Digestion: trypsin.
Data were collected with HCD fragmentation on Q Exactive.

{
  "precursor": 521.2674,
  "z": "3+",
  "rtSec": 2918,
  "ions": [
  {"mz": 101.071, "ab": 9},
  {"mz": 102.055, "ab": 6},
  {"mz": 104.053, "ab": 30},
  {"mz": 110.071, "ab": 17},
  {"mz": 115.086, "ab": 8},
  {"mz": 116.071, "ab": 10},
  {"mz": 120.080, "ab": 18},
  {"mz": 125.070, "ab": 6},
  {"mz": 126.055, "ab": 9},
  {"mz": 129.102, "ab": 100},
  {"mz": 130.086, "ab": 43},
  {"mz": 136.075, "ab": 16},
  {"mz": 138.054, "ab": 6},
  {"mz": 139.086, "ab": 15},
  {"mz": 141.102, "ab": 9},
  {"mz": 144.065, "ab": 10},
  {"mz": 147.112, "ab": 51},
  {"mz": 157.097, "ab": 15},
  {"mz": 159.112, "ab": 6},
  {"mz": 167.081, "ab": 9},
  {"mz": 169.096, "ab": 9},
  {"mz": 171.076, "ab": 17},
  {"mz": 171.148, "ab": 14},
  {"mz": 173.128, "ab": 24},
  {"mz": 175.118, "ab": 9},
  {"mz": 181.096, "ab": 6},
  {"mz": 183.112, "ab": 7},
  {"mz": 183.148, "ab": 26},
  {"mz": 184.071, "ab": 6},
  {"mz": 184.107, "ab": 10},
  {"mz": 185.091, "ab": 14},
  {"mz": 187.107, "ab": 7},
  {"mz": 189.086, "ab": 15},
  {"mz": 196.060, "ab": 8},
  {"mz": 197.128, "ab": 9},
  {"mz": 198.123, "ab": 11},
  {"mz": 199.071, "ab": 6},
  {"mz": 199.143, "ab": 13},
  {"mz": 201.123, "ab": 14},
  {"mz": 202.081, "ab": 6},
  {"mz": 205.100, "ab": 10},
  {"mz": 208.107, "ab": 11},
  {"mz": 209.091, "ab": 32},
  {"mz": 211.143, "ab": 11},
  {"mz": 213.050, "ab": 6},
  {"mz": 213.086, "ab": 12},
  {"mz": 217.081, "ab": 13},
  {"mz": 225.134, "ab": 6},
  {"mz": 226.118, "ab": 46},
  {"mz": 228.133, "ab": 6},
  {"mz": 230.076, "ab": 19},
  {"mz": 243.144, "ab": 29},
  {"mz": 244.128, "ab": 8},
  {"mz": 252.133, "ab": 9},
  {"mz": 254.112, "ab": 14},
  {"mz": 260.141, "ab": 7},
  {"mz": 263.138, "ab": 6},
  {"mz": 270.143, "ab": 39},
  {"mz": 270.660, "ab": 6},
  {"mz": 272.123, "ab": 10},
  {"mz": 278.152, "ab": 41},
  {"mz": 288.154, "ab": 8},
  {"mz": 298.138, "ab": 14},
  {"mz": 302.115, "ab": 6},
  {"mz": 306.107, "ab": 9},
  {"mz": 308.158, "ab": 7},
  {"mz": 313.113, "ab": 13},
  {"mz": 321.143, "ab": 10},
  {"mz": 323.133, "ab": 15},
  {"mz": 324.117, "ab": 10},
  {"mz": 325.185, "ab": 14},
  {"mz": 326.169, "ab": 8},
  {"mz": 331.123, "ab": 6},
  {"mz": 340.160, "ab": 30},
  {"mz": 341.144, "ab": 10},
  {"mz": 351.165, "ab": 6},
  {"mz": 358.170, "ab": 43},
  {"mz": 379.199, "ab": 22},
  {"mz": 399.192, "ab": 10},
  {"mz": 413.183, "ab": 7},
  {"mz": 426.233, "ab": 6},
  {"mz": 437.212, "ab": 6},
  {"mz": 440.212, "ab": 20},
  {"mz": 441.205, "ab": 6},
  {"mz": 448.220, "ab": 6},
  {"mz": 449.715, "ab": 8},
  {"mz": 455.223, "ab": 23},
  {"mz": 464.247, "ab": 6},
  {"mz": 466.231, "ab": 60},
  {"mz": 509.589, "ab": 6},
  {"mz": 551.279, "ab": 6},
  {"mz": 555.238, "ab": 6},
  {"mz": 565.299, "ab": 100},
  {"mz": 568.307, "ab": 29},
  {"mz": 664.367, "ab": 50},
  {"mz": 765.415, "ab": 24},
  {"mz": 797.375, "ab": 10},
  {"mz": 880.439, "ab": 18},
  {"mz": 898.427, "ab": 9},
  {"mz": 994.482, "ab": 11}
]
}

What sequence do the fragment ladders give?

The precursor appears at m/z 521.2674 with charge 3+; its neutral mass is 1560.780 Da.

y series from the C-terminal end, starting value H2O + H+ (19.018):
y1 147.112: +128.094 = K
y2 278.152: +131.040 = M
y3 379.199: +101.047 = T
y4 466.231: +87.032 = S
y5 565.299: +99.068 = V
y6 664.367: +99.068 = V
y7 765.415: +101.048 = T
y8 880.439: +115.024 = D
y9 994.482: +114.043 = N
Taking the last y ion from MH+ leaves 567.31 = a gap, left open

b ladder as read from the N-terminus, with a proton (1.007) as the base:
b2 243.144: +242.137 = a mass that would fit E + L/I, or K + N
b3 358.170: +115.026 = D
b4 455.223: +97.053 = P
b5 568.307: +113.084 = L/I
b7 797.375: +229.068 = a mass that would fit D + N
b8 898.427: +101.052 = T

Putting the steps together: [242.137]DPLNDTVVSTMK. This is not a full sequence. I and L are not distinguished.

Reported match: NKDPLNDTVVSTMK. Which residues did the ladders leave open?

242.137 = NK (calculated 242.138)
Total: 1560.782 Da calculated, 1560.780 Da from the precursor.

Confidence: almost certain
Annotation:
* 104.05 = imm. M
* 129.10 = y1-H2O
* 130.09 = y1-NH3
* 147.11 = y1
* 159.11 = internal VS-CO
* 169.10 = internal VS-H2O
* 171.08 = b3-NH3++
* 171.15 = internal VV-CO
* 173.13 = internal TV-CO
* 181.10 = y3-H2O++
* 183.11 = internal TV-H2O
* 183.15 = internal PL-CO
* 185.09 = internal DP-CO
* 187.11 = internal VS
* 189.09 = internal ST
* 199.07 = internal DT-H2O
* 199.14 = internal VV
* 201.12 = internal TV
* 202.08 = internal ND-CO
* 211.14 = internal PL
* 213.09 = internal DP
* 217.08 = internal DT
* 225.13 = b2-H2O
* 226.12 = b2-NH3
* 228.13 = internal LN
* 230.08 = internal ND
* 243.14 = b2
* 244.13 = internal KD
* 260.14 = y2-H2O
* 270.14 = internal VST-H2O
* 278.15 = y2
* 288.15 = internal VST
* 313.11 = internal NDT-H2O
* 325.19 = internal PLN
* 326.17 = internal DPL
* 331.12 = internal NDT
* 340.16 = b3-H2O
* 341.14 = b3-NH3
* 358.17 = b3
* 379.20 = y3
* 399.19 = b7++
* 437.21 = b4-H2O
* 440.21 = internal DPLN
* 441.21 = b8-NH3++
* 448.22 = y4-H2O
* 449.72 = b8++
* 455.22 = b4
* 466.23 = y4
* 551.28 = b5-NH3
* 565.30 = y5
* 568.31 = b5
* 664.37 = y6
* 765.42 = y7
* 797.38 = b7
* 880.44 = y8
* 898.43 = b8
* 994.48 = y9